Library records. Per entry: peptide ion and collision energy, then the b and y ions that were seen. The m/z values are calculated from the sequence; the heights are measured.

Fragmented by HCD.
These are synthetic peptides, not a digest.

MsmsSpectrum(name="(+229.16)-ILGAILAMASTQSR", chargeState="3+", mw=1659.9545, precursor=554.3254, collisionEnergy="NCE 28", moz=[262.15, 390.21, 390.69, 491.26, 578.29, 584.40, 649.33, 697.48, 780.37, 810.57, 851.40, 881.60, 964.49, 1012.64], rel=[7, 7, 4, 14, 53, 32, 63, 100, 47, 22, 33, 33, 4, 3], ion=["y2+", "y3+", "y7++", "y4+", "y5+", "b4+", "y6+", "b5+", "y7+", "b6+", "y8+", "b7+", "y9+", "b8+"])

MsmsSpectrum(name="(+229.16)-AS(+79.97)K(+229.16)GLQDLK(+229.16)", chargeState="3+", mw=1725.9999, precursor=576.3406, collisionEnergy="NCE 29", moz=[301.21, 376.28, 413.24, 441.75, 468.21, 489.36, 498.29, 562.32, 604.39, 619.83, 630.41, 676.37, 732.45, 845.53, 902.55], rel=[22, 66, 24, 20, 9, 100, 56, 44, 29, 75, 63, 11, 31, 10, 20], ion=["b1+", "y1+", "b3++", "b4++", "b2+", "y2+", "b5++", "b6++", "y3+", "b7++", "y7++", "b8++", "y4+", "y5+", "y6+"])

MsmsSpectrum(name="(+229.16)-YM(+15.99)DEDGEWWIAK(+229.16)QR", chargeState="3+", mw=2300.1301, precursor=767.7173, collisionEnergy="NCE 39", moz=[175.12, 303.18, 330.72, 366.24, 393.23, 422.78, 515.82, 608.86, 655.30, 660.44, 673.38, 701.89, 731.47, 759.41, 784.34, 823.93, 844.56, 881.44, 899.37, 956.39, 1030.64, 1085.43, 1216.72, 1271.51, 1402.78], rel=[47, 12, 4, 31, 34, 14, 23, 49, 10, 14, 6, 100, 49, 9, 4, 25, 35, 14, 8, 4, 19, 15, 11, 5, 4], ion=["y1+", "y2+", "y3++", "y4++", "b1+", "y5++", "y6++", "y7++", "b3+", "y3+", "y8++", "y9++", "y4+", "y10++", "b4+", "y11++", "y5+", "y12++", "b5+", "b6+", "y6+", "b7+", "y7+", "b8+", "y9+"])

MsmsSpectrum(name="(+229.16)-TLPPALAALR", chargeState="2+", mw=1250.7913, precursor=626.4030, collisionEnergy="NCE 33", moz=[175.12, 272.18, 288.20, 331.22, 356.23, 359.24, 404.76, 430.28, 444.30, 541.35, 543.36, 614.40, 709.44, 711.45, 808.50, 822.53, 893.57, 921.59, 964.60, 1077.69], rel=[40, 1, 3, 70, 2, 2, 11, 3, 100, 3, 2, 2, 13, 9, 70, 6, 6, 17, 8, 6], ion=["y1+", "y5++", "y2+", "b1+", "y7++", "y3+", "y8++", "y4+", "b2+", "b3+", "y5+", "y6+", "b5+", "y7+", "y8+", "b6+", "b7+", "y9+", "b8+", "b9+"])

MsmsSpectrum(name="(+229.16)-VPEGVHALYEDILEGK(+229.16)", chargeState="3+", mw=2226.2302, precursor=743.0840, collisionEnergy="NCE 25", moz=[329.24, 376.28, 424.75, 433.30, 460.26, 516.81, 555.33, 562.34, 598.34, 612.36, 662.86, 675.42, 711.42, 720.37, 758.91, 776.91, 788.51, 833.46, 836.96, 848.48, 897.98, 903.53, 919.52, 926.49, 950.01, 1032.58, 1195.64, 1308.72, 1379.76], rel=[10, 11, 34, 75, 55, 59, 4, 74, 32, 2, 37, 71, 12, 100, 5, 76, 16, 33, 2, 5, 25, 19, 2, 3, 2, 14, 14, 4, 1], ion=["b1+", "y1+", "b6++", "y2+", "b7++", "b8++", "b3+", "y3+", "b9++", "b4+", "b10++", "y4+", "b5+", "b11++", "y11++", "b12++", "y5+", "b13++", "y13++", "b6+", "b14++", "y6+", "b7+", "b15++", "y15++", "y7+", "y8+", "y9+", "y10+"])

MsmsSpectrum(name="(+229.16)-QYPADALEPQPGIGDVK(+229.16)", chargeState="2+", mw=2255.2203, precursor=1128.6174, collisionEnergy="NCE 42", moz=[358.23, 376.28, 475.34, 521.29, 590.37, 618.34, 647.39, 689.38, 760.48, 804.41, 817.50, 875.45, 914.55, 988.53, 1117.57, 1139.66], rel=[100, 29, 48, 42, 5, 2, 14, 4, 3, 33, 3, 12, 28, 6, 5, 4], ion=["b1+", "y1+", "y2+", "b2+", "y3+", "b3+", "y4+", "b4+", "y5+", "b5+", "y6+", "b6+", "y7+", "b7+", "b8+", "y9+"])

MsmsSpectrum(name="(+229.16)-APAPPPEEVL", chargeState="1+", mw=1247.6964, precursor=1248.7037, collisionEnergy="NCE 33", moz=[301.21, 398.26, 469.30, 566.35, 586.31, 683.36, 780.41, 851.45, 889.50, 948.50, 1018.54, 1117.61], rel=[19, 7, 50, 9, 6, 38, 100, 2, 3, 6, 6, 3], ion=["b1+", "b2+", "b3+", "b4+", "y5+", "y6+", "y7+", "y8+", "b7+", "y9+", "b8+", "b9+"])

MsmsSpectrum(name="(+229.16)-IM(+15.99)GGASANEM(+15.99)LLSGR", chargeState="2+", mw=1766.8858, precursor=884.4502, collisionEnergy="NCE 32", moz=[175.12, 232.14, 319.17, 343.25, 432.26, 490.29, 545.34, 547.31, 604.33, 675.37, 692.38, 762.40, 833.44, 935.46, 947.48, 1006.50, 1076.52, 1093.53, 1164.57, 1221.59, 1223.56, 1278.61, 1336.64, 1425.65, 1449.73, 1593.78], rel=[22, 14, 16, 100, 12, 17, 12, 4, 5, 13, 11, 10, 15, 3, 9, 7, 15, 5, 3, 3, 5, 13, 3, 6, 2, 2], ion=["y1+", "y2+", "y3+", "b1+", "y4+", "b2+", "y5+", "b3+", "b4+", "b5+", "y6+", "b6+", "b7+", "y8+", "b8+", "y9+", "b9+", "y10+", "y11+", "y12+", "b10+", "y13+", "b11+", "y14+", "b12+", "b14+"])

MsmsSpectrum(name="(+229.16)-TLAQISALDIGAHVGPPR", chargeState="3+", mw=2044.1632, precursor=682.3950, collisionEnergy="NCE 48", moz=[175.12, 272.17, 331.22, 331.69, 367.21, 369.22, 395.72, 426.25, 444.30, 515.34, 525.31, 643.40, 662.37, 733.41, 756.48, 790.43, 843.51, 903.52, 914.55, 1018.54, 1027.63, 1131.63, 1142.66, 1202.66, 1289.70], rel=[16, 7, 40, 6, 1, 15, 1, 52, 72, 100, 26, 89, 8, 4, 13, 17, 10, 12, 4, 7, 1, 2, 4, 2, 2], ion=["y1+", "y2+", "b1+", "y6++", "y7++", "y3+", "y8++", "y4+", "b2+", "b3+", "y5+", "b4+", "y6+", "y7+", "b5+", "y8+", "b6+", "y9+", "b7+", "y10+", "b8+", "y11+", "b9+", "y12+", "y13+"])

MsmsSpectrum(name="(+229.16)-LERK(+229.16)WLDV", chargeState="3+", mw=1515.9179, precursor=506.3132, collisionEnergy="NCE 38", moz=[118.09, 233.11, 314.70, 343.25, 472.30, 523.32, 586.37], rel=[67, 100, 67, 100, 100, 67, 67], ion=["y1+", "y2+", "b3++", "b1+", "b2+", "y6++", "b5++"])

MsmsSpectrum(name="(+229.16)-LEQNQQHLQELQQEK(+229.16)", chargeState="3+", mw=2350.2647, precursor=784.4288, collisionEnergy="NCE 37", moz=[343.25, 376.28, 472.30, 505.32, 554.29, 600.36, 610.83, 633.38, 674.86, 691.39, 714.40, 739.38, 761.44, 795.93, 842.46, 859.95, 874.52, 923.98, 970.52, 988.51, 1003.56, 1107.57, 1131.62, 1220.66, 1244.70, 1348.72, 1381.76, 1477.76], rel=[22, 47, 31, 38, 82, 32, 29, 46, 35, 6, 34, 34, 39, 7, 52, 3, 35, 1, 100, 3, 27, 13, 29, 4, 16, 1, 4, 1], ion=["b1+", "y1+", "b2+", "y2+", "b7++", "b3+", "b8++", "y3+", "b9++", "y9++", "b4+", "b10++", "y4+", "b11++", "b5+", "b12++", "y5+", "b13++", "b6+", "b14++", "y6+", "b7+", "y7+", "b8+", "y8+", "b9+", "y9+", "b10+"])

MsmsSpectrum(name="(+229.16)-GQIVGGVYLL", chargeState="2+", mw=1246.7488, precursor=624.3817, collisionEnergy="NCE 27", moz=[132.10, 245.19, 408.25, 528.33, 627.40, 684.42, 741.45, 840.51, 1003.58, 1116.66], rel=[3, 27, 6, 5, 15, 4, 40, 100, 75, 4], ion=["y1+", "y2+", "y3+", "b3+", "b4+", "b5+", "b6+", "b7+", "b8+", "b9+"])